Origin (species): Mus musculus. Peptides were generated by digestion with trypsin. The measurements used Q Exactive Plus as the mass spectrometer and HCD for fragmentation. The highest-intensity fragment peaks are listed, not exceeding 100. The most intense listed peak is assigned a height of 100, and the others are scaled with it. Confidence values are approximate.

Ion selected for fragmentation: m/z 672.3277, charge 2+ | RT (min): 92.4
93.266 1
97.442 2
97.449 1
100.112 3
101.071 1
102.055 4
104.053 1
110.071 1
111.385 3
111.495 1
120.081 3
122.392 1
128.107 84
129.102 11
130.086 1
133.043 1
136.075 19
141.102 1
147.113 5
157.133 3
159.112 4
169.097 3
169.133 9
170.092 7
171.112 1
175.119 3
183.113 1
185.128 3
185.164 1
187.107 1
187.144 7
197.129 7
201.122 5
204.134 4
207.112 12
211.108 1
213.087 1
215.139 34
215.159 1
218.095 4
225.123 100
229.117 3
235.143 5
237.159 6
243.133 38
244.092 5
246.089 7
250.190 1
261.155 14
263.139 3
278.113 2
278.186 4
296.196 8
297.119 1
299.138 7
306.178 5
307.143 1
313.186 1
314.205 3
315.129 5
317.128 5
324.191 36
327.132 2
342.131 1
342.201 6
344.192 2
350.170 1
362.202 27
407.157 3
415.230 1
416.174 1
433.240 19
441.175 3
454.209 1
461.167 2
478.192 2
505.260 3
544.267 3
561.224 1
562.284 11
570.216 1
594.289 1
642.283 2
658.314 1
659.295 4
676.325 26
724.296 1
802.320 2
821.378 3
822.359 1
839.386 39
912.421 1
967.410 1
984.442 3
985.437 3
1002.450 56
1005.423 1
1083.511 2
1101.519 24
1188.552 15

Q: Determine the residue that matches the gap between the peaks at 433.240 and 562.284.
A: The spacing of 129.044 matches glutamate (E), whose residue mass is 129.043.

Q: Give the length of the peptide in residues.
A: Length: 12 residues.

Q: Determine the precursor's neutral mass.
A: With 1.00728 as the proton mass, (m/z − 1.00728) × 2 = 1342.641 Da.

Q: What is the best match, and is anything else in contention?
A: [Acetyl]-ISVYYNEATGGK
Est. probability: 90%

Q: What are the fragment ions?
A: {"102.055": "immonium E", "128.107": "a1+", "129.102": "y1-H2O+", "130.086": "y1-NH3+", "136.075": "immonium Y", "147.113": "y1+", "187.107": "y2-NH3+", "204.134": "y2+", "215.139": "a2+", "225.123": "b2-H2O+", "235.143": "VY-CO internal", "243.133": "b2+", "244.092": "NE internal", "261.155": "y3+", "263.139": "VY internal", "278.113": "YN internal", "297.119": "NEA-H2O internal", "299.138": "YY-CO internal", "314.205": "a3+", "315.129": "NEA internal", "324.191": "b3-H2O+", "327.132": "YY internal", "342.201": "b3+", "344.192": "y4-H2O+", "350.170": "SVY internal", "362.202": "y4+", "407.157": "YNE internal", "415.230": "y5-H2O+", "416.174": "NEAT internal", "433.240": "y5+", "441.175": "YYN internal", "478.192": "YNEA internal", "505.260": "b4+", "544.267": "y6-H2O+", "562.284": "y6+", "570.216": "YYNE internal", "658.314": "y7-H2O+", "659.295": "y7-NH3+", "676.325": "y7+", "821.378": "y8-H2O+", "822.359": "y8-NH3+", "839.386": "y8+", "984.442": "y9-H2O+", "985.437": "y9-H2O+ isotope", "1002.450": "y9+", "1101.519": "y10+", "1188.552": "y11+"}

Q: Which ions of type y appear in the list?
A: y1, y2, y3, y4, y5, y6, y7, y8, y9, y10 and y11.